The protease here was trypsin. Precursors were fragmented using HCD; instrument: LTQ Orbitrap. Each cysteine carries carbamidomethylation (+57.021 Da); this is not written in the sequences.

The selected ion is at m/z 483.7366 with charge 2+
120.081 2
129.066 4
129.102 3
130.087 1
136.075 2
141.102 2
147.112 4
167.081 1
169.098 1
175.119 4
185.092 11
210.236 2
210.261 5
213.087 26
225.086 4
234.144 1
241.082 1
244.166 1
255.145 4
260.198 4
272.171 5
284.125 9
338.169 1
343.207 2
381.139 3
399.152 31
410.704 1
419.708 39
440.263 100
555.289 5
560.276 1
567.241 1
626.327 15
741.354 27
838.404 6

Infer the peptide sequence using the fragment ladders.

Charge 2+ and m/z 483.7366 put the neutral mass of the precursor at 965.459 Da.

The y series goes from the C-terminus, and its starting value is water plus a proton (19.018):
y1 175.119: +156.101 = R
y2 272.171: +97.052 = P
y3 343.207: +71.036 = A
y4 440.263: +97.056 = P
y5 555.289: +115.026 = D
y6 626.327: +71.038 = A
y7 741.354: +115.027 = D
y8 838.404: +97.050 = P
Interval from the last y ion to the full peptide (MH+): 128.06 = a gap that fits Q, or A + G (order open)

Sequence with mass gaps: [gap 128.06]PDADPAPR.

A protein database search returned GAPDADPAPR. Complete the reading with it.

GA weighs 128.059, for the gap of 128.06.
Calculated mass 965.457 Da; observed 965.459 Da.

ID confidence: 0.99
Ion assignments: b2 at 129.066; int AP-CO at 141.102; int AP at 169.098; y1 at 175.119; int PD-CO at 185.092; int PD at 213.087; y2-NH3 at 255.145; y2 at 272.171; int APD at 284.125; y3 at 343.207; int PDAD at 399.152; y8-H2O++ at 410.704; y8++ at 419.708; y4 at 440.263; y5 at 555.289; int PDADPA at 567.241; y6 at 626.327; y7 at 741.354; y8 at 838.404